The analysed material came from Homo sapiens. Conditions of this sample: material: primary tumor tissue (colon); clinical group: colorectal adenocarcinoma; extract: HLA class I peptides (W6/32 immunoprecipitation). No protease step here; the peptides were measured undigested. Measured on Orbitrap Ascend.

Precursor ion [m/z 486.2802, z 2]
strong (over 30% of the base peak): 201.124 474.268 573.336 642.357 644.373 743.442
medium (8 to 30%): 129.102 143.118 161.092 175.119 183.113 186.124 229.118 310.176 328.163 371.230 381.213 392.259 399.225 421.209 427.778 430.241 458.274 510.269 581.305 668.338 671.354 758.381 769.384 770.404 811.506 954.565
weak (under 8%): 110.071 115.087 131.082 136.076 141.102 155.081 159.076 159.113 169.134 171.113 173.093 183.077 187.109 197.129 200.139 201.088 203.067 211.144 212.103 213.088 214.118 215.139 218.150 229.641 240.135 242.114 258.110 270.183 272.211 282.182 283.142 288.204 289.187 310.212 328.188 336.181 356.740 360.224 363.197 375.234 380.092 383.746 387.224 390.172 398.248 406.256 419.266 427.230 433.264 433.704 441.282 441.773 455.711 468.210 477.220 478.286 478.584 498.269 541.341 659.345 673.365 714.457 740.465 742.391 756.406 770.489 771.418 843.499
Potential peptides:
1. EVVAVGGAAAK [99%]
Theoretical neutral mass: 970.5447 Da | Error: +1.1 ppm | Cleavages seen: 7 of 10 | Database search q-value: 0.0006 | Protein's organism: Homo sapiens | Precursor neutral mass: 970.546 Da | Stretches of unproven order: E1-V2, A10-K11
Fragment matches: 218.150: y(2) | 289.187: y(3) | 360.224: y(4) | 474.268: y(6) | 573.336: y(7) | 644.373: y(8) | 743.442: y(9) | 229.118: b(2) | 328.188: b(3) | 399.225: b(4) | 129.102: y(1)-H2O | 200.139: y(2)-H2O | 310.176: b(3)-H2O | 381.213: b(4)-H2O | 201.124: a(2) | 371.230: a(4) | 143.118: internal VA-CO | 171.113: internal VA | 214.118: internal VGG | 270.183: internal VVA